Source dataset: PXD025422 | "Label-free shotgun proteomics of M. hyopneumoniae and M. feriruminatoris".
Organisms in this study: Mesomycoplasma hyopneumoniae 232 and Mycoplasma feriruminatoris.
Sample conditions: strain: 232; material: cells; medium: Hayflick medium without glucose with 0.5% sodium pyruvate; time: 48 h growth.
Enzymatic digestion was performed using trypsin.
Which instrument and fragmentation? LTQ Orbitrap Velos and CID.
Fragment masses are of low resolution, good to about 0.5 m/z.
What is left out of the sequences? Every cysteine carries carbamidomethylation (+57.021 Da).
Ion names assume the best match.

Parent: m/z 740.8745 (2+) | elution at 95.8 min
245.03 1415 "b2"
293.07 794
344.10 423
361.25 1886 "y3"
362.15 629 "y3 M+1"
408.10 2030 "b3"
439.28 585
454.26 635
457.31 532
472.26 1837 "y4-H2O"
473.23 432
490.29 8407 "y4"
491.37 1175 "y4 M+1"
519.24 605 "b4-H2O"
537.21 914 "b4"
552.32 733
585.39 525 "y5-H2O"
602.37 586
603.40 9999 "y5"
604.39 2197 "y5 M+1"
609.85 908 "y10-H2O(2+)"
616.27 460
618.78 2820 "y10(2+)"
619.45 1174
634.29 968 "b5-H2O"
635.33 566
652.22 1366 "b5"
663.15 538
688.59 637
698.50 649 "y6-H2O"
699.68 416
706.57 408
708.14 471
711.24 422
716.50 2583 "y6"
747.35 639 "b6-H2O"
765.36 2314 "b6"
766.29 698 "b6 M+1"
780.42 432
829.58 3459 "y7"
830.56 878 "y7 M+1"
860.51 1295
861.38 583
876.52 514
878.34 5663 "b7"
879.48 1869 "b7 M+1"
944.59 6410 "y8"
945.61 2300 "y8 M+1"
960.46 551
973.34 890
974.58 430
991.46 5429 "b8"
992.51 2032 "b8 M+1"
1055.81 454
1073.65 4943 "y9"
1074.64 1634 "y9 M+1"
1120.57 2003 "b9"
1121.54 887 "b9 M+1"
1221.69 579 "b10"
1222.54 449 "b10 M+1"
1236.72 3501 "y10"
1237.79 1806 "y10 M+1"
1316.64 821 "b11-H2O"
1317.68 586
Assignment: DEYEDLLIETIK (99%)
Calculated mass: 1479.7345 Da; Bonds covered: 9 of 11; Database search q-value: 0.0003; Observed mass: 1479.734 Da; Order taken from the database: D1-E2, I11-K12